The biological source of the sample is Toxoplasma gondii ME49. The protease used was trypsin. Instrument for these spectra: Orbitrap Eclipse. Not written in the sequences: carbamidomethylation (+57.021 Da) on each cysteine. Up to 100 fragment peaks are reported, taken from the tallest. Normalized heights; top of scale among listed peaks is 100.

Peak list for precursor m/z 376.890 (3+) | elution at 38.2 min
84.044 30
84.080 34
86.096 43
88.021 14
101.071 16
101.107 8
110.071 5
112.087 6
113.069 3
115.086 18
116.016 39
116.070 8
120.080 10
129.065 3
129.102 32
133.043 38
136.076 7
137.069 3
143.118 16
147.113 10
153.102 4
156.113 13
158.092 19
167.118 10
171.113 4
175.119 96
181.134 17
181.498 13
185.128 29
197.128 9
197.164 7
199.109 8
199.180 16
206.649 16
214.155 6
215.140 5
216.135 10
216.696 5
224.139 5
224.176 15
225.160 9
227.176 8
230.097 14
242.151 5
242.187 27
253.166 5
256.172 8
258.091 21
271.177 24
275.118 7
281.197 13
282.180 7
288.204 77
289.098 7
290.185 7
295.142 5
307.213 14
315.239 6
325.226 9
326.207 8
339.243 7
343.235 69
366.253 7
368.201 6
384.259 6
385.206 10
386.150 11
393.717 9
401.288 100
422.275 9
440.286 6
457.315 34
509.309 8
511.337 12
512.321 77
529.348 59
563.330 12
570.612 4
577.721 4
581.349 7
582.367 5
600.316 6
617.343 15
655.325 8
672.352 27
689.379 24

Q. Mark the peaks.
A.
m/z 175.119: y1 +R
m/z 288.204: y2 +L
m/z 401.288: y3 +L
m/z 529.348: y4 +Q
m/z 689.379: y5 +C
m/z 393.717: y6²⁺ +P
m/z 242.187: b2 +KL
m/z 343.235: b3 +T
m/z 440.286: b4 +P
m/z 600.316: b5 +C
m/z 158.092: y1-NH3
m/z 271.177: y2-NH3
m/z 384.259: y3-NH3
m/z 511.337: y4-H2O
m/z 512.321: y4-NH3
m/z 672.352: y5-NH3
m/z 385.206: y6-NH3²⁺
m/z 224.176: b2-H2O
m/z 225.160: b2-NH3
m/z 325.226: b3-H2O
m/z 326.207: b3-NH3
m/z 422.275: b4-H2O
m/z 101.107: a1
m/z 315.239: a3
m/z 171.113: int. TP-CO
m/z 197.128: int. LT-H2O
m/z 199.109: int. TP
m/z 199.180: int. LL-CO
m/z 214.155: int. QL-CO
m/z 215.140: int. LT
m/z 227.176: int. LL
m/z 230.097: int. PC-CO
m/z 242.151: int. QL
m/z 258.091: int. PC
m/z 289.098: int. CQ
m/z 386.150: int. PCQ
m/z 84.044: Q-NH3 immonium
m/z 84.080: K-NH3 immonium
m/z 86.096: L/I immonium
m/z 101.071: Q immonium
m/z 112.087: R-NH3 immonium
m/z 133.043: C(cam) immonium

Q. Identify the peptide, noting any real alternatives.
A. KLTPCQLLR
Estimated probability: 99%

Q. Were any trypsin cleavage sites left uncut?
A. 1, C-terminal to K1.